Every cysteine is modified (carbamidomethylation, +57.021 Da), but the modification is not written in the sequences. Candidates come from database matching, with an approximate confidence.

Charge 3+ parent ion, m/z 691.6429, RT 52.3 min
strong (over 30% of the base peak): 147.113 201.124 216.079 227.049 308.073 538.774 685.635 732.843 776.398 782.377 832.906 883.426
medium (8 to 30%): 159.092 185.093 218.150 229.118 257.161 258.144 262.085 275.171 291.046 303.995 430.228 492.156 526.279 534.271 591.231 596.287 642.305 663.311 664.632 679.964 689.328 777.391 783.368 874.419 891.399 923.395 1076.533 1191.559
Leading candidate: CM[Oxidation]TTVSWDGDKLECVQK - 0.99
Chemical formula: C85H137N23O31S3 | Theoretical neutral mass: 2071.9013 Da | Mass error: +2.7 ppm | Matched intensity: 67% | Cleavages seen: 12 of 16 | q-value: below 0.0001
Labelled peaks:
y1 147.113
W immonium 159.092
internal TV 201.124
y2-18 257.161
y2-17 258.144
y2 275.171
b2 308.073
b4-18 492.156
y4 534.271
y9^2+ 538.774
b5-18 591.231
y10^2+ 596.287
y5 663.311
prec-18^3+ 685.635
y11^2+ 689.328
y12^2+ 732.843
y6 776.398
y13^2+ 782.377
y14^2+ 832.906
y15-18^2+ 874.419
y15^2+ 883.426
y9 1076.533
y10 1191.559

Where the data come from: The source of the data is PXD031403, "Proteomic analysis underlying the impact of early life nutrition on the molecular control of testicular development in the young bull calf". The biological source of the sample is Bos taurus. Conditions of this sample: material: testes parenchyma. Proteolysis was carried out with trypsin. The measurements used Q Exactive as the mass spectrometer and HCD for fragmentation.